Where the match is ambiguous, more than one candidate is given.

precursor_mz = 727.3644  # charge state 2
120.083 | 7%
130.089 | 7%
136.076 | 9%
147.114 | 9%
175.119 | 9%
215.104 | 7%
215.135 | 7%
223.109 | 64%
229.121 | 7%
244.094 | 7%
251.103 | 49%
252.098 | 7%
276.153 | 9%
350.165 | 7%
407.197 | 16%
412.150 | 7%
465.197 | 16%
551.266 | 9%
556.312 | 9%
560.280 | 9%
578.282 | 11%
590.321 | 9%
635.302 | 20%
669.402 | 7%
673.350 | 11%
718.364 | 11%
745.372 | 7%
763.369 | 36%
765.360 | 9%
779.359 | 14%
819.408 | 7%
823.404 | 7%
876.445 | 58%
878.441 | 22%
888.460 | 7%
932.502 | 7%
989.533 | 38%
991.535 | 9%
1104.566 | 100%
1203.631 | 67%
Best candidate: SYVDLLQDIMEK (0.99)
Formula: C64H104N14O22S
Mass error: -1.9 ppm
Stretches of unproven order: S1-Y2, D8-I9
Ions assigned: 147.114 [y1]; 276.153 [y2]; 407.197 [y3]; 635.302 [y5]; 763.369 [y6]; 876.445 [y7]; 989.533 [y8]; 1104.566 [y9]; 1203.631 [y10]; 251.103 [b2]; 350.165 [b3]; 465.197 [b4]; 578.282 [b5]; 560.280 [b5-H2O]; 673.350 [b6-H2O]; 223.109 [a2]; 718.364 [precursor-H2O²⁺]; 215.104 [internal VD]; 229.121 [internal DL]; 244.094 [internal QD]; 136.076 [Imm-Y]

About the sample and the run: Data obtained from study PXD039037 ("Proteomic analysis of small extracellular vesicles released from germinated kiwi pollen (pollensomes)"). The sample material stems from Actinidia chinensis. Recorded for this sample: material: extracellular vesicles from pollen; treatment: germinated pollen; medium: germination medium (10% sucrose, boric acid, calcium nitrate). Protein cleavage by trypsin. MS/MS acquired on TripleTOF 6600.